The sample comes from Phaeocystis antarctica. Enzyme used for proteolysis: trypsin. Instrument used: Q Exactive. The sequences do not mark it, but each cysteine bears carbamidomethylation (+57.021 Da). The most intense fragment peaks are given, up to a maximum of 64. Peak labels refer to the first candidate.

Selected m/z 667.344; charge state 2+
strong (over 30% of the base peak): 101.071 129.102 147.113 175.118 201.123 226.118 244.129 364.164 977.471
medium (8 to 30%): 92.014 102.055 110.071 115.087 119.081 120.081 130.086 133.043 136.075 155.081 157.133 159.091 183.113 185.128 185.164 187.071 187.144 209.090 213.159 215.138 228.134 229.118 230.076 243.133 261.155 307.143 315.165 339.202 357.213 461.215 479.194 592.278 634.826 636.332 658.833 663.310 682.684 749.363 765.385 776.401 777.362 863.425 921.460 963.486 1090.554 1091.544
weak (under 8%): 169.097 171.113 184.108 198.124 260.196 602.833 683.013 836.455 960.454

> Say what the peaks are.
129.102: y1-H2O, 226.118: b2-H2O, 147.113: y1, 244.129: b2, 364.164: y3, 977.471: y9, 663.310: y6, 130.086: y1-NH3, 339.202: b3-H2O, 357.213: b3, 479.194: y4, 1090.554: y10, 133.043: C(cam) immonium, 863.425: y8, 592.278: y5, 776.401: y7, 307.143: y2, 658.833: parent-NH3++, 315.165: int(INS)

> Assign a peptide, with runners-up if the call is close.
DKINSIALDGCK - confident, 99%